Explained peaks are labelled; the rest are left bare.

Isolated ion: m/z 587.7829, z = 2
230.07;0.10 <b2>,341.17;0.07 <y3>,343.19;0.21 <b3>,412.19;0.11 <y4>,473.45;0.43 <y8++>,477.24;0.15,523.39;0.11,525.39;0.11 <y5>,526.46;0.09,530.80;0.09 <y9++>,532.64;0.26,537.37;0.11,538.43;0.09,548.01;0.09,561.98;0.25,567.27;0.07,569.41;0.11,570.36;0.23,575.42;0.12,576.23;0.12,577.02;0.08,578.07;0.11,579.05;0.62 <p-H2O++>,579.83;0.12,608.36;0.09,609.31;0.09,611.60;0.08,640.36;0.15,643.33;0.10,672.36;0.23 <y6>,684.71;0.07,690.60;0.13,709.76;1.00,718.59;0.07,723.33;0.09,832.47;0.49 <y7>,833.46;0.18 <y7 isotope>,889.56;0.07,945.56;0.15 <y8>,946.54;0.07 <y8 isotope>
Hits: {"NDIC[+57.0215]FLAGHK": "high, 99%"}
Chemical formula: C51H79N15O15S
Monoisotopic mass: 1173.5601 Da
Mass error: -7.5 ppm
Species: Chlamydomonas reinhardtii
Observed mass: 1173.551 Da
Stretches of unproven order: G8-K10

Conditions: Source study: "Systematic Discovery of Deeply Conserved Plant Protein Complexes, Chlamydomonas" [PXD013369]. The sample material stems from Chlamydomonas reinhardtii. The sample: run type: fraction series; strain: UTEX 2337 (cell wall-less); material: whole cells; extract: nuclear extract (CelLytic PN kit); method: size exclusion fractionation (BioSep-SEC-s4000), Orbitrap Fusion; fraction: 34. Protein cleavage by trypsin. MS2 resolution: low (0.5 m/z tolerance).